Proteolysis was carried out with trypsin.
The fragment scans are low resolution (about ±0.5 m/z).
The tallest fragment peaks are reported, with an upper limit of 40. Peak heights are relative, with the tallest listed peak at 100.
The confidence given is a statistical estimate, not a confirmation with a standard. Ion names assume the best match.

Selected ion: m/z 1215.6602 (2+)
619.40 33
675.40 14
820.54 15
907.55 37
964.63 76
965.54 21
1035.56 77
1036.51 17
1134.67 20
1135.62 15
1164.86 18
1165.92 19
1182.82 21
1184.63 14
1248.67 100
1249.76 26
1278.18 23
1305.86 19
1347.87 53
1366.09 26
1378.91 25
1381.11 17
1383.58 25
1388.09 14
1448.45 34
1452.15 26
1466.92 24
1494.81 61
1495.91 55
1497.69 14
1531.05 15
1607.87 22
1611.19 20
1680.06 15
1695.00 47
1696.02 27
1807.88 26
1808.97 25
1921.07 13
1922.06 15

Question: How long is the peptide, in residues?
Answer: Its length is 24 residues.

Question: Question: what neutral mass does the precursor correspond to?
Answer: 2429.306 Da, from (m/z − 1.00728) × 2.

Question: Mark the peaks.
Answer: 619.40 y5, 820.54 y7, 907.55 y8, 964.63 y9, 965.54 y9 isotope, 1035.56 y10, 1036.51 y10 isotope, 1134.67 y11, 1135.62 y11 isotope, 1182.82 b12, 1248.67 y12, 1249.76 y12 isotope, 1347.87 y13, 1378.91 b14-17, 1466.92 b15, 1494.81 y14, 1495.91 y14 isotope, 1607.87 y15, 1680.06 b18-18, 1695.00 y16, 1696.02 y16 isotope, 1921.07 y18, 1922.06 y18 isotope

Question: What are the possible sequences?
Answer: GPNGLAILSLFVNVAGSSNPFLSR
Probability: 99%

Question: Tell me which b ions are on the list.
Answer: b12 and b15.

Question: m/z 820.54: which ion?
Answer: The ion y7 accounts for m/z 820.54: the last 7 residues (SNPFLSR), charge 1+.

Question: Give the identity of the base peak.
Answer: m/z 1248.67 is identified as y12, representing the last 12 residues (NVAGSSNPFLSR), charge 1+.